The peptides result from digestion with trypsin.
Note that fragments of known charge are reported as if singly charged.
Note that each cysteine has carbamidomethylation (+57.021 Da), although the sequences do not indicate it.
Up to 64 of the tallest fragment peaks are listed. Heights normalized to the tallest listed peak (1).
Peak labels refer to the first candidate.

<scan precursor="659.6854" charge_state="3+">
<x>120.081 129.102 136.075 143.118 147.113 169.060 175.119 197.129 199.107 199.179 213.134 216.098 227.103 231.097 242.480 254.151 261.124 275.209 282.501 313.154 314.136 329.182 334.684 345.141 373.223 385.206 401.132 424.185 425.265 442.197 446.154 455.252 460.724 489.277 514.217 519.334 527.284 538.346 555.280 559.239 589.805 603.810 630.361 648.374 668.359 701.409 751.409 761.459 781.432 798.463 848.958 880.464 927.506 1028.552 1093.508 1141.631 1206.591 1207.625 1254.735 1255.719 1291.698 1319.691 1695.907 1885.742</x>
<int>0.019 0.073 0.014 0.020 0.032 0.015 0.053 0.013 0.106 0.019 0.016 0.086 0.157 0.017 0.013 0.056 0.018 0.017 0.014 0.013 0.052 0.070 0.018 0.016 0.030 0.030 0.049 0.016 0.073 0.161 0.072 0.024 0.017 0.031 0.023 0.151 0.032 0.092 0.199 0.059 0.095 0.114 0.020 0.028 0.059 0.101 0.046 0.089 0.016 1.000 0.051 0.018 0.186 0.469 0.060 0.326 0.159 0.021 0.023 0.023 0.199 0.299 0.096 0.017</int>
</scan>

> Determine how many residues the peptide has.
Length: 17 residues.

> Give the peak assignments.
175.12: y1 | 425.27: y3 | 213.13: y3^2 | 538.35: y4 | 701.41: y5 | 798.46: y6 | 927.51: y7 | 1028.55: y8 | 1141.63: y9 | 1695.91: y14 | 169.06: b2 | 781.43: y6-17 | 455.25: y7-18^2 | 254.15: a3 | 199.11: PE-28 internal | 216.10: SQ internal | 227.10: PE internal | 231.10: TE internal | 261.12: PY internal | 314.14: PES internal | 329.18: SQI internal | 345.14: ESQ internal | 442.20: PESQ internal | 555.28: PESQI internal | 668.36: PESQII internal | 136.08: Imm-Y

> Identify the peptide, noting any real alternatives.
[-17.0265]-QGIPESQIITEPYLHLR [0.99]